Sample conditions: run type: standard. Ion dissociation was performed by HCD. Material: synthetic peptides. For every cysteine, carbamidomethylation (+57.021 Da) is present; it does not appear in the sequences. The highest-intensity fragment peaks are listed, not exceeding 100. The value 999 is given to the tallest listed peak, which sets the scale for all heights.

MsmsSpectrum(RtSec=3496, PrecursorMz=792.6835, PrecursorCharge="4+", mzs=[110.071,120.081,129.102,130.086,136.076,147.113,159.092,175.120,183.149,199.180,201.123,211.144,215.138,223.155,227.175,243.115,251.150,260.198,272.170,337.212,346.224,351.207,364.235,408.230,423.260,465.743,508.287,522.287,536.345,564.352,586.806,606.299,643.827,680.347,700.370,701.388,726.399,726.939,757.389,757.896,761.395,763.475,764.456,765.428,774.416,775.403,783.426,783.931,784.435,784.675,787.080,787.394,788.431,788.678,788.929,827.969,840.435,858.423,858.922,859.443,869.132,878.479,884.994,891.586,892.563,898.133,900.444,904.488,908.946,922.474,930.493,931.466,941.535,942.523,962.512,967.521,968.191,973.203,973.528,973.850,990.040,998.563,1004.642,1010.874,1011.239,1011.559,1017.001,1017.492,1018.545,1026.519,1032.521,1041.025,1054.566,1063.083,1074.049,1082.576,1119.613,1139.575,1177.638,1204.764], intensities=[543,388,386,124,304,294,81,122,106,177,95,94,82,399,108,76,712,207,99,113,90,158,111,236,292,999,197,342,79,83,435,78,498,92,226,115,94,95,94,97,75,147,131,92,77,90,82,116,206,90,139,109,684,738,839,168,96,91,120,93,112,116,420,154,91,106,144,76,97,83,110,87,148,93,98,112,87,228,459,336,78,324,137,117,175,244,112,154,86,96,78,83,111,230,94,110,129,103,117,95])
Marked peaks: 465.74 b8²⁺ | 788.93 p-NH3⁴⁺ 2nd isotope | 788.68 p-NH3⁴⁺ isotope | 251.15 b2 | 788.43 p-NH3⁴⁺ | 110.07 H immonium | 643.83 b11²⁺ | 586.81 b10²⁺ | 884.99 y15²⁺ | 223.16 a2 | 120.08 F immonium | 129.10 y1-H2O | 522.29 b9²⁺ | 998.56 y17²⁺ | 136.08 Y immonium | 147.11 y1 | 423.26 y3 | 408.23 b7²⁺ | 1063.08 y18²⁺ | 973.20 y25³⁺ | 700.37 b12²⁺ | 260.20 y2 | 199.18 internal LI-CO | 827.97 y14²⁺ | 351.21 b6²⁺ | 1017.49 b18-NH3²⁺ | 941.54 y16²⁺ | 763.48 y6 | 900.44 b16-NH3²⁺ | 1004.64 y8 | 1119.61 y19²⁺ | 130.09 y1-NH3 | 858.92 b15²⁺ isotope | 1010.87 y26³⁺ | 1017.00 b18-H2O²⁺ | 1054.57 y18-NH3²⁺ | 364.24 b3 | 930.49 b8 | 227.18 internal LI | 757.90 b13²⁺ isotope | 908.95 b16²⁺ | 840.44 b22³⁺ | 1204.76 y10 | 201.12 internal LS | 726.94 y12²⁺ | 757.39 b13²⁺ | 858.42 b15²⁺ | 346.22 b3-H2O | 564.35 b5 | 536.35 y4 | 606.30 b16³⁺ | 990.04 y17-NH3²⁺
Suggested sequence: HLILSHNDLENLNSDTFSLLKNLIYLK
Confidence: 99%
Runners-up: none close
Modified residues: none | Formula: C144H231N37O43 | Calculated monoisotopic mass: 3166.7026 Da | Precursor error: +0.7 ppm | Explained intensity: 70% | Bonds covered: 22 of 26 | Precursor neutral mass: 3166.705 Da